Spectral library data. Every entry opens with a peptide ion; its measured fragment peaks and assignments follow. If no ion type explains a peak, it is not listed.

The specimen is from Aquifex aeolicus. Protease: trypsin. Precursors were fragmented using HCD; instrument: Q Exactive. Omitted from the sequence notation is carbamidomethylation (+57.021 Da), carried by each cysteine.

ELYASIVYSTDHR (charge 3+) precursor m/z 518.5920
159.077 | 35 int. AS
173.129 | 284 int. SI-CO
175.119 | 134 y1
185.165 | 89 int. IV-CO
201.124 | 219 int. SI
207.113 | 221 int. YA-CO
213.160 | 45 int. IV
215.139 | 505 a2
225.124 | 90 b2-H2O
235.108 | 170 int. YA
235.144 | 114 int. VY-CO
243.134 | 102 b2
254.150 | 198 int. ASI-H2O
263.140 | 54 int. VY
272.160 | 116 int. ASI
300.192 | 83 int. SIV
304.129 | 143 int. YAS-H2O
308.146 | 28 y5^2
312.178 | 643 y2
322.139 | 105 int. YAS
371.230 | 60 int. ASIV
388.187 | 168 b3-H2O
389.677 | 121 y6^2
427.204 | 52 y3
435.224 | 33 int. LYAS
439.213 | 143 y7^2
459.223 | 43 b4-H2O
495.753 | 49 y8^2
528.251 | 150 y4
539.270 | 103 y9^2
546.257 | 39 b5-H2O
574.789 | 93 y10^2
597.271 | 27 y5-H2O
615.285 | 546 y5
656.320 | 34 y11^2
659.341 | 28 b6-H2O
760.334 | 54 y6-H2O
761.322 | 33 y6-NH3
778.348 | 999 y6
859.409 | 30 y7-H2O
877.417 | 620 y7
990.501 | 71 y8
1077.534 | 114 y9
1148.566 | 27 y10
Match confidence: 0.99